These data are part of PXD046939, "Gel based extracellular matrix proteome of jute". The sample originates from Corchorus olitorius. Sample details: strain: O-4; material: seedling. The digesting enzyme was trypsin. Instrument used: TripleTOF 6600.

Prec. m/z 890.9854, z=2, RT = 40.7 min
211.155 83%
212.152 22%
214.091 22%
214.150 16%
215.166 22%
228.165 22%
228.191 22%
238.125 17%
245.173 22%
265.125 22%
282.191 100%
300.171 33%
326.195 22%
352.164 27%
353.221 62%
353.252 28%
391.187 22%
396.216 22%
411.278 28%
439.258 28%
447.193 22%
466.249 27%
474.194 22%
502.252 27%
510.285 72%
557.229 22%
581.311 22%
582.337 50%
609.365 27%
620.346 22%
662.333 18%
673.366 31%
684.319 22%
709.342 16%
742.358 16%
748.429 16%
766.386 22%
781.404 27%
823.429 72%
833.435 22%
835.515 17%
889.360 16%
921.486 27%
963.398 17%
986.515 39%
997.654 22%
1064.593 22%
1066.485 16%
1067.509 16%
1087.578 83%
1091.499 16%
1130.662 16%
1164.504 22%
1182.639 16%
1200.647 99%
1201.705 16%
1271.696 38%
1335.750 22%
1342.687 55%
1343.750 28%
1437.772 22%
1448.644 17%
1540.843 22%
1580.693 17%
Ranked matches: {"DLPLAAITYVDVYSLK": "99%"}
Mods: none; Calculated monoisotopic mass: 1779.9659 Da; Error: -5.4 ppm; Bond coverage: 8 of 15; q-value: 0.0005; From protein: Lipase, GDSL (COLO4_23469, A0A1R3IGA1); Residues: 232-247
Matched peaks: 609.365: y5, 823.429: y7, 986.515: y8, 1087.578: y9, 1200.647: y10, 1342.687: y12, 439.258: b4, 510.285: b5, 581.311: b6, 1271.696: b12, 1182.639: y10-H2O, 1437.772: y13-H2O, 353.221: internal PLAA